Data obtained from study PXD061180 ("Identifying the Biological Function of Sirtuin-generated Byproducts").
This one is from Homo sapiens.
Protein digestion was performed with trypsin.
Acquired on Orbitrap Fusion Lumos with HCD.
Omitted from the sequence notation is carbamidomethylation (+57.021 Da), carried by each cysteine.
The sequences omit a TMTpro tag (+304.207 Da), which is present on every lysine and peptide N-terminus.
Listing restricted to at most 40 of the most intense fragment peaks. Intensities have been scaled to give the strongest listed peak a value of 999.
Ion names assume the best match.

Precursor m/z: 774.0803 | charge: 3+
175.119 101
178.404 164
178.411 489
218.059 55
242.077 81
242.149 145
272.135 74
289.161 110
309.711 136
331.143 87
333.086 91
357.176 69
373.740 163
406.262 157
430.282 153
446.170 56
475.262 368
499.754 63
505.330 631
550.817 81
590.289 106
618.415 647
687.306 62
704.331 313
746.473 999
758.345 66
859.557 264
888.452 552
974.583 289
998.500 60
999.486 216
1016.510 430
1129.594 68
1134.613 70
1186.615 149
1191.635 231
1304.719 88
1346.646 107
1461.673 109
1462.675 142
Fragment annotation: 175.12 -> y1, 289.16 -> y2, 475.26 -> y4, 590.29 -> y5, 704.33 -> y6, 888.45 -> y8, 1016.51 -> y9, 1129.59 -> y10, 1186.62 -> y11, 1346.65 -> y12, 1461.67 -> y13, 406.26 -> b1, 505.33 -> b2, 618.42 -> b3, 746.47 -> b4, 859.56 -> b5, 974.58 -> b6, 1134.61 -> b7, 1191.64 -> b8, 1304.72 -> b9, 272.14 -> y2-NH3, 687.31 -> y6-NH3, 758.35 -> y7-NH3, 998.50 -> y9-H2O, 999.49 -> y9-NH3, 499.75 -> y9-H2O++, 218.06 -> internal CG, 242.15 -> internal LQ, 331.14 -> internal CGL, 333.09 -> internal DCG, 357.18 -> internal QID, 446.17 -> internal IDCG, 1462.68 -> y13 isotope
Top hit: TVLQIDCGLQLANDSVNR, probability 99%
Theoretical neutral mass: 2319.2177 Da
Mass error: +0.6 ppm
Share of listed intensity explained: 85%
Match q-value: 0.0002
Residues whose order the peaks leave open: L11-A12, S15-V16